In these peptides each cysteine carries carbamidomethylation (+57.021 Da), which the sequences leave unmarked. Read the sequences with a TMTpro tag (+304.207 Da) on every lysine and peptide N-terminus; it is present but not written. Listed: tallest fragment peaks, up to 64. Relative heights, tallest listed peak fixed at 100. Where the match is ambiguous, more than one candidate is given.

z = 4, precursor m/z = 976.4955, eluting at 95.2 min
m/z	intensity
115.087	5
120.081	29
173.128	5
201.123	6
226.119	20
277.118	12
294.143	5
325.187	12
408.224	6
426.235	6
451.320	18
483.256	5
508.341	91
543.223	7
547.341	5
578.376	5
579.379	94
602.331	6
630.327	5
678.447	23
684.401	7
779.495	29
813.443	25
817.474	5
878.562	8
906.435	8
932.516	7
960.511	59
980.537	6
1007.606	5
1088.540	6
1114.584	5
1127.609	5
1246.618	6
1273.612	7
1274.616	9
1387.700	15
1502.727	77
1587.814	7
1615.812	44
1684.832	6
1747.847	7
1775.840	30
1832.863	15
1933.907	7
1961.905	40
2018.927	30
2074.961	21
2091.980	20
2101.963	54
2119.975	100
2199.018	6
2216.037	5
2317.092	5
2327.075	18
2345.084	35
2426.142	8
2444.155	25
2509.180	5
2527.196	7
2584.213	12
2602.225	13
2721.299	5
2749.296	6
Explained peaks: 451.32 y1+ | 508.34 y2+ | 579.38 y3+ | 678.45 y4+ | 779.50 y5+ | 878.56 y6+ | 1007.61 y7+ | 547.34 b2+ | 684.40 b3+ | 813.44 b4+ | 960.51 b5+ | 1114.58 b7+ | 1274.62 b8+ | 1387.70 b9+ | 1502.73 b10+ | 1615.81 b11+ | 1775.84 b12+ | 1832.86 b13+ | 1961.91 b14+ | 2018.93 b15+ | 2119.98 b16+ | 2345.08 b18+ | 2444.16 b19+ | 2602.23 b21+ | 2749.30 b22+ | 2101.96 b16-H2O+ | 2199.02 b17-H2O+ | 2327.08 b18-H2O+ | 2426.14 b19-H2O+ | 2527.20 b20-H2O+ | 2584.21 b21-H2O+ | 932.52 a5+ | 1246.62 a8+ | 1587.81 a11+ | 1747.85 a12+ | 1933.91 a14+ | 2091.98 a16+ | 2317.09 a18+ | 2721.30 a22+ | 173.13 internal VT-CO | 201.12 internal VT | 226.12 internal PQ | 277.12 internal EF | 325.19 internal PQV | 426.24 internal TPQV | 483.26 internal PQVTG | 543.22 internal EHEF | 630.33 internal PQVTGF | 120.08 imm. F
Hits:
* LEHEFPGCLDICGEGTPQVTGFFEVTVAGK (0.99)
Chemical formula: C162[13C]14H270N38[15N]4O53S2
Theoretical neutral mass: 3901.9516 Da
Precursor error: +0.3 ppm
Intensity explained: 92%
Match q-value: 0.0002
Source protein: Selenoprotein W (Selenow, P63301)
Protein positions: 26-55
Precursor neutral mass: 3901.953 Da
Residues whose order the peaks leave open: L1-E2, P6-G7, P17-Q18, T20-G21

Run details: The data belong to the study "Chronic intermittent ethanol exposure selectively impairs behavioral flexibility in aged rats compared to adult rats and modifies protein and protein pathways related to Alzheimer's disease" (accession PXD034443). Species of origin: Rattus norvegicus. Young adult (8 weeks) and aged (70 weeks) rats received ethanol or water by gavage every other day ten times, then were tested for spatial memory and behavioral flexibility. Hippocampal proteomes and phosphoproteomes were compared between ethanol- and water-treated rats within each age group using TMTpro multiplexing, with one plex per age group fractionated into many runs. Experimental condition: material: hippocampus; time: aged (70 weeks old at start); tmt mix: ethanol gavage and water gavage rats; fraction: 1. enzyme=trypsin. What were the spectra measured on? Q Exactive HF.